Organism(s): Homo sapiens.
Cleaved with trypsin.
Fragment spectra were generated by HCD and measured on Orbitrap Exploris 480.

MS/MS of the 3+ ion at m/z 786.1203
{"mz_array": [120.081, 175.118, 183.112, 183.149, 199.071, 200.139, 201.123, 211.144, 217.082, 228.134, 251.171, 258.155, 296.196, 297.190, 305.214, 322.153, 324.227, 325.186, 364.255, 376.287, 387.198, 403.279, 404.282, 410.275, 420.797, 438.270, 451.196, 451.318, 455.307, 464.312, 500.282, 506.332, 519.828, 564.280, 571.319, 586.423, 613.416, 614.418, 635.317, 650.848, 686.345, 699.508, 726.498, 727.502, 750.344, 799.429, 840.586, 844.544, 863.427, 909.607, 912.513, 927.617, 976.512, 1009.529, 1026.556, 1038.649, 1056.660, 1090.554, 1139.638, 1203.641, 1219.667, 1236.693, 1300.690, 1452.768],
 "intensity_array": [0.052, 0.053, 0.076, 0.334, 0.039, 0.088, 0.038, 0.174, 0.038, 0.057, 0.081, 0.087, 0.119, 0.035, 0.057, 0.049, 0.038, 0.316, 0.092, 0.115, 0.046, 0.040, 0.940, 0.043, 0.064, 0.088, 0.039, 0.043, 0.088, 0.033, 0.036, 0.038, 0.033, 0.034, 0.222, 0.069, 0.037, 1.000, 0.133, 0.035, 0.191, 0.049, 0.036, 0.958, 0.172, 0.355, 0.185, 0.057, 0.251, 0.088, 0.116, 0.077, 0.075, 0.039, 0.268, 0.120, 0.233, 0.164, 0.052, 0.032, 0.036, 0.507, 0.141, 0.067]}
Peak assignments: 175.118 [y1 +R] | 322.153 [y2 +M(+15.99)] | 451.196 [y3 +E] | 564.280 [y4 +L] | 635.317 [y5 +A] | 750.344 [y6 +D] | 863.427 [y7 +I] | 976.512 [y8 +I] | 1090.554 [y9 +N] | 1203.641 [y10 +I] | 1300.690 [y11 +P] | 650.848 [y11 2+] | 404.282 [b1 +(+304.21)-V] | 614.418 [b3 +PL] | 727.502 [b4 +L] | 840.586 [b5 +L] | 927.617 [b6 +S] | 1056.660 [b7 +E] | 258.155 [y2-CH4SO] | 387.198 [y3-CH4SO] | 500.282 [y4-CH4SO] | 571.319 [y5-CH4SO] | 686.345 [y6-CH4SO] | 799.429 [y7-CH4SO] | 912.513 [y8-CH4SO] | 1026.556 [y9-CH4SO] | 1139.638 [y10-CH4SO] | 1236.693 [y11-CH4SO] | 1452.768 [y13-CH4SO] | 909.607 [b6-H2O] | 1038.649 [b7-H2O] | 376.287 [a1] | 586.423 [a3] | 699.508 [a4] | 183.112 [int LS-H2O] | 183.149 [int PL-CO] | 199.071 [int SE-H2O] | 200.139 [int IN-CO] | 201.123 [int LS] | 211.144 [int PL] | 217.082 [int SE] | 228.134 [int IN] | 324.227 [int PLL] | 325.186 [int PIN] | 438.270 [int PINI] | 305.214 [intact tag]
Candidate peptides: {"(+304.21)-VPLLLSEPINIIDALEM(+15.99)R": 0.99}
Modified residues: a TMTpro tag on the N-terminus and oxidation on M17
Formula: C100[13C]7H183N23[15N]2O31S
Mass error: -0.7 ppm
Intensity explained: 90%
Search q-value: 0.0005
Source protein: Apolipoprotein B-100 (APOB, P04114)
Protein positions: 2026-2043
Species: Homo sapiens
Order not fixed by the main ion series: P2-L3